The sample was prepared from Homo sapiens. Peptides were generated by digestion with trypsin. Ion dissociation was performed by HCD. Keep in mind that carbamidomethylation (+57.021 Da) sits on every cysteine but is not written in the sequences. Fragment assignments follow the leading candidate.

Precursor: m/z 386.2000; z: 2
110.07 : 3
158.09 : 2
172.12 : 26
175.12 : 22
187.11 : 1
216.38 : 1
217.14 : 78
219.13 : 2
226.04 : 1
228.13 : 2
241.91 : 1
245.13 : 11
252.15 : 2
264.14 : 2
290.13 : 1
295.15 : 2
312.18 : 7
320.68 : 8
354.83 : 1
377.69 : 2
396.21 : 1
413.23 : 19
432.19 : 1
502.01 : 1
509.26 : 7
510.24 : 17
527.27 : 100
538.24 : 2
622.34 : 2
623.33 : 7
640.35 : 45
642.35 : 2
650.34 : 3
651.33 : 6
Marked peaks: 175.12 [y1], 312.18 [y2], 413.23 [y3], 527.27 [y4], 264.14 [y4^2+], 640.35 [y5], 320.68 [y5^2+], 245.13 [b2], 158.09 [y1-NH3], 295.15 [y2-NH3], 509.26 [y4-H2O], 510.24 [y4-NH3], 622.34 [y5-H2O], 623.33 [y5-NH3], 217.14 [a2], 377.69 [precursor-NH3^2+], 228.13 [internal LN], 110.07 [imm H]
Top candidate: MLNTHR - firm, 99%
Modifications: none; Elemental formula: C31H54N12O9S; Precursor mass error: -0.4 ppm; Intensity explained: 86%; Protein: Synaptotagmin-17 (SYT17, Q9BSW7); Precursor neutral mass: 770.385 Da; Order taken from the database: none